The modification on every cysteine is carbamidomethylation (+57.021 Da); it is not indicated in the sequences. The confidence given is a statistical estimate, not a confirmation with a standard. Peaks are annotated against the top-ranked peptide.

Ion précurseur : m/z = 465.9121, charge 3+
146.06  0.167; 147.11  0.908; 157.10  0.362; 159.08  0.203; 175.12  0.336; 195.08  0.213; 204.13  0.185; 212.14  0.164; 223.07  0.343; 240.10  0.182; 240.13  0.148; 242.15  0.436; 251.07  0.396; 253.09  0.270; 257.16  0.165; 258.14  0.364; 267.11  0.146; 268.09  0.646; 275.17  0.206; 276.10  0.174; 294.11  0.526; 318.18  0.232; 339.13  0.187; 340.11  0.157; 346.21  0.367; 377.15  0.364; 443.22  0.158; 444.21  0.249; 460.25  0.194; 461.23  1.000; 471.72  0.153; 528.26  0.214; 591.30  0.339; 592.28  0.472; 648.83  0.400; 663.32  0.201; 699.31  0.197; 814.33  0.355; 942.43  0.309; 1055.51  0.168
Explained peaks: 147.11 -> y1, 204.13 -> y2, 318.18 -> y3, 699.31 -> y6, 814.33 -> y7, 942.43 -> y8, 471.72 -> y8 2+, 1055.51 -> y9, 528.26 -> y9 2+, 648.83 -> y12 2+, 157.10 -> b2, 242.15 -> internal-GAL
Putative peptide: VGALLKDHEDNGK [0.99]
Mods: none
Calculated monoisotopic mass: 1394.7154 Da
Matched intensity: 32%
Bonds covered: 9 of 12
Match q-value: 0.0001
Protein: DJ-1/PfpI domain-containing protein (100422789, A0A8R2GA95)
Location: 118-130
Organism: Bombyx mori

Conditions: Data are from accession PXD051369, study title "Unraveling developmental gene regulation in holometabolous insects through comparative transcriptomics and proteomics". Taxon: Bombyx mori. Sample conditions: material: whole animal; time: egg, freshly laid (white); stage: egg. The peptides result from digestion with trypsin. Acquisition: HCD on Orbitrap Exploris 480.